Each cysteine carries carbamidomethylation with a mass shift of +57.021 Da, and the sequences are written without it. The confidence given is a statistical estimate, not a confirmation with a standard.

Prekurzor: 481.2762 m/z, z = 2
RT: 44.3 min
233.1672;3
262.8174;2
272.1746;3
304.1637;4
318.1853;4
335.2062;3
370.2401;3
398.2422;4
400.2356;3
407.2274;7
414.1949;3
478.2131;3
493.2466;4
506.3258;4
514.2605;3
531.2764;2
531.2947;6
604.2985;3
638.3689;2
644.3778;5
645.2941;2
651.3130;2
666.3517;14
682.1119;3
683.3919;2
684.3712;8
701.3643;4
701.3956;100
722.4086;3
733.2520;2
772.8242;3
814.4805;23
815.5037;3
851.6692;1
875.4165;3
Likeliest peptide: FLGLNLER (99%)
PTMs: none; Theoretical neutral mass: 960.5393 Da; Explained intensity: 66%; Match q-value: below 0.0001; Protein match: Cell surface protein SprA (sprA, A0A3M7LCK4); Location: 716-723; Precursor neutral mass: 960.538 Da
Ions assigned: 233.1672 = a2+ | 304.1637 = y2+ | 318.1853 = b3+ | 398.2422 = int(LGLN) | 514.2605 = y4-NH3+ | 531.2947 = y4+ | 644.3778 = y5+ | 683.3919 = y6-H2O+ | 684.3712 = y6-NH3+ | 701.3956 = y6+ | 814.4805 = y7+

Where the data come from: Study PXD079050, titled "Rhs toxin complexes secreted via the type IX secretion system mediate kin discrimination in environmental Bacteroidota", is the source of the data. The biological material was derived from Chryseobacterium nematophagum. The sample: material: culture supernatant (secreted proteins); time: overnight culture; extract: TCA precipitation. Proteins were subjected to digestion with trypsin. Note that the instrument was timsTOF HT.